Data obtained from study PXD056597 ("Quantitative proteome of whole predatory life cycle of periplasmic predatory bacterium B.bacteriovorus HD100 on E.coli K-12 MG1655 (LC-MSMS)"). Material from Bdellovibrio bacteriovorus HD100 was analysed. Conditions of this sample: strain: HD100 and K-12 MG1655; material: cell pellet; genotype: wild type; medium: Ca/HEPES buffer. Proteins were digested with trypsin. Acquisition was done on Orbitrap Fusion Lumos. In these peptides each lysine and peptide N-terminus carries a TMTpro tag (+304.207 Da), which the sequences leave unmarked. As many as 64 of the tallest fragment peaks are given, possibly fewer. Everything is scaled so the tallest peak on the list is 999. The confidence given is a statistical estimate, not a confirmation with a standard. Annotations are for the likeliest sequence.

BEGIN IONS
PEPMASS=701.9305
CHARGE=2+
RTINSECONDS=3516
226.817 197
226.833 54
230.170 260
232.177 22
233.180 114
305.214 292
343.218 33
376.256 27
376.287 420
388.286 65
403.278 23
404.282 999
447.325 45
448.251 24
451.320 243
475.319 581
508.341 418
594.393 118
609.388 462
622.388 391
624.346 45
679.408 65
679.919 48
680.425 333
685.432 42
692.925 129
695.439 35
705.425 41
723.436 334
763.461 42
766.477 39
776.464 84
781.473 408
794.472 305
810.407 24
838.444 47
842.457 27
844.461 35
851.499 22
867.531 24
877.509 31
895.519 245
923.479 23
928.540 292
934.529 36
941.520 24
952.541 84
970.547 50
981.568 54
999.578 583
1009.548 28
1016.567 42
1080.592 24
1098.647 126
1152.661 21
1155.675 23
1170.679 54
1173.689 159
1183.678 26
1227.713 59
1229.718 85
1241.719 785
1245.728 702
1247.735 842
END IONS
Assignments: 451.320 is y1+ +K, 508.341 is y2+ +G, 609.388 is y3+ +T, 680.425 is y4+ +A, 781.473 is y5+ +T, 928.540 is y6+ +F, 999.578 is y7+ +A, 404.282 is b1+ +V, 475.319 is b2+ +A, 622.388 is b3+ +F, 723.436 is b4+ +T, 794.472 is b5+ +A, 895.519 is b6+ +T, 952.541 is b7+ +G, 763.461 is y5-H2O+, 981.568 is y7-H2O+, 705.425 is b4-H2O+, 776.464 is b5-H2O+, 877.509 is b6-H2O+, 934.529 is b7-H2O+, 376.287 is a1+, 447.325 is a2+, 594.393 is a3+, 695.439 is a4+, 766.477 is a5+, 692.925 is precursor-H2O++, 305.214 is intact tag
Candidates, best first:
- VAFTATGK 99%
Formula: C52[13C]14H109N11[15N]4O17; Precursor mass error: -0.9 ppm; Explained intensity: 62%; Backbone bonds with an ion: 7 of 7; Protein: YceI protein (yceI, Q6MP59); Residues: 152-159; Taxon: Bdellovibrio bacteriovorus; Observed mass: 1401.846 Da